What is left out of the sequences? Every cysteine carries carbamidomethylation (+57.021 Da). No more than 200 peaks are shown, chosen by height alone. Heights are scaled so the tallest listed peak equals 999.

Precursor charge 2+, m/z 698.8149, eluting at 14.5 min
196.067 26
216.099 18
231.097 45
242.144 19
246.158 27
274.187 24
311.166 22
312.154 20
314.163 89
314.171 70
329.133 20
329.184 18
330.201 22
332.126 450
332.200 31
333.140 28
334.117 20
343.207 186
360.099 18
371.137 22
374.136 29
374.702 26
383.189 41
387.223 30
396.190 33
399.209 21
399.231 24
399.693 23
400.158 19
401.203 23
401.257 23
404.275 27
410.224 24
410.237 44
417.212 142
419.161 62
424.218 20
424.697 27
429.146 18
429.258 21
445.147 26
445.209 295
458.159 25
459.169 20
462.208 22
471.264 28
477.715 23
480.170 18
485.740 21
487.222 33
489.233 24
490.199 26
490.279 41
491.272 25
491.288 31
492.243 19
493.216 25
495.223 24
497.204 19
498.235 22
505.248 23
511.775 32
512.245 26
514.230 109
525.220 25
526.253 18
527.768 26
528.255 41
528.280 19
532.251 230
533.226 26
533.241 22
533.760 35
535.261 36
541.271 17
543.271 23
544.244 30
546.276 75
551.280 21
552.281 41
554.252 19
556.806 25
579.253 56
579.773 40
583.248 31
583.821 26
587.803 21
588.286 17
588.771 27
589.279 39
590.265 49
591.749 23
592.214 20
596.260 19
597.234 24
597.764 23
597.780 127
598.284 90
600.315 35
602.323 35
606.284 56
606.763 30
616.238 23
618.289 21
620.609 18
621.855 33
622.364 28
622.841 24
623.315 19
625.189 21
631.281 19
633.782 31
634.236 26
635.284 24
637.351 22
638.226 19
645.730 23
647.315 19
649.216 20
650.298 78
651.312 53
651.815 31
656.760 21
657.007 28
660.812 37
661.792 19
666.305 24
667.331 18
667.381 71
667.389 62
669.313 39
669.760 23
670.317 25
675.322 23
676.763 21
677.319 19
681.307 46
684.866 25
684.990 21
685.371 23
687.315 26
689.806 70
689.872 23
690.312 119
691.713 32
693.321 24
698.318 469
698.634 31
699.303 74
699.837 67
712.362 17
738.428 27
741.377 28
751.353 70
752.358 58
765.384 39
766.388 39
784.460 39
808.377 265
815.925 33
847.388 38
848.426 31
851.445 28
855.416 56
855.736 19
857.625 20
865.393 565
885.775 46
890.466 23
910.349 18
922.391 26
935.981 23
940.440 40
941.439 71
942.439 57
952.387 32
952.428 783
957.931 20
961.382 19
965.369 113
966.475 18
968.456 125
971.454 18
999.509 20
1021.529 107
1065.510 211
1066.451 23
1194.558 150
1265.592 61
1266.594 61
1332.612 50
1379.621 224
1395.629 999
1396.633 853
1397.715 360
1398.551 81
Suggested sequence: MAELSGGTCFPAR
How sure: 90%
Formula: C58H93N17O19S2
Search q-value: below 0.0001
Protein: Methylenetetrahydrofolate reductase (Amuc_1055, B2UQZ6)
Position in protein: 228-240
Taxon: Akkermansia muciniphila
Measured neutral mass: 1395.615 Da
What each peak is: y2 246.158, y3 343.207, y4 490.279, y5 650.298, y6 751.353, y7 808.377, y8 865.393, y9 952.428, y10 1065.510, y11 1194.558, y11++ 597.780, y12 1265.592, b3 332.126, b4 445.209, b5 532.251, y8-H2O 847.388, y11-H2O++ 588.771, b5-H2O 514.230, a4 417.212, precursor-H2O++ 689.806, precursor-NH3++ 690.312, precursor 1396.633, int GGT 216.099, int AEL 314.171, int AELS 401.203, y11++ 13C 598.284, y6 13C 752.358, y12 13C 1266.594

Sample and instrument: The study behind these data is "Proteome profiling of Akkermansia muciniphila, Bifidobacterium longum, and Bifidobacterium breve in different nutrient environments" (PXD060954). Sample organism: Akkermansia muciniphila ATCC BAA-835. Experimental condition: strain: ATCC BAA-835; treatment: monoculture; medium: BHI base medium; material: cell pellet; time: 24 h. Digested with trypsin. Instrument used: timsTOF Pro.